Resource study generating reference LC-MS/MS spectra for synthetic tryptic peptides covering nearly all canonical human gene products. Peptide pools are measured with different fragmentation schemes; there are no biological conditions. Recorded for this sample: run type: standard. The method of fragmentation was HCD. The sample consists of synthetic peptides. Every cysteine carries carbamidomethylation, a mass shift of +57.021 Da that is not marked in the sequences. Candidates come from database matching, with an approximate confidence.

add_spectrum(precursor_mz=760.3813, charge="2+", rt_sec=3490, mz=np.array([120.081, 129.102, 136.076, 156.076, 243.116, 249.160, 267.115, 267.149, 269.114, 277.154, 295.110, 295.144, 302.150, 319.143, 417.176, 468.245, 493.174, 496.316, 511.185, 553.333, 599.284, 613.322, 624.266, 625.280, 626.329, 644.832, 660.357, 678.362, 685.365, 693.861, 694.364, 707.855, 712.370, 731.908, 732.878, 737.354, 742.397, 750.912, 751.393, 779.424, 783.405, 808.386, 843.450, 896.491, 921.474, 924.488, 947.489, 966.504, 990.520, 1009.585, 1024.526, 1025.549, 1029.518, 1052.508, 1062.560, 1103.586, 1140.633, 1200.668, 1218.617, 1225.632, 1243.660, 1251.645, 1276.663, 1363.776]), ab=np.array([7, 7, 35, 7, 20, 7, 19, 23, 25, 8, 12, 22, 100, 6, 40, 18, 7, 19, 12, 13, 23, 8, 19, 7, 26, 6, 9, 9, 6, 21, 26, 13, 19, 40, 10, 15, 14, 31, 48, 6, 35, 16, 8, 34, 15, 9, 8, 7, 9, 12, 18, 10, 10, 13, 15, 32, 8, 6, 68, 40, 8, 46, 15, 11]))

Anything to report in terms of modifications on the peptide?
No.

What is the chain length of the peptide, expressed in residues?
A total of 13 residues.

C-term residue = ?
Serine, symbol S.

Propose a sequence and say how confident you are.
{"MYSEIIALMKAYS": "99%"}

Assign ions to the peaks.
136.076: Y immonium
267.115: a2
269.114: y2
295.110: b2
468.245: y4
493.174: b4-H2O
511.185: b4
599.284: y5
613.322: y11(2+)
624.266: b5
626.329: b11(2+)
694.364: y6-H2O
707.855: b12(2+)
712.370: y6
737.354: b6
783.405: y7
808.386: b7
896.491: y8
921.474: b8
1009.585: y9
1052.508: b9
1225.632: y11
1251.645: b11

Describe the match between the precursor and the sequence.
Since the calculated m/z is 760.3804, the error works out to +1.2 ppm.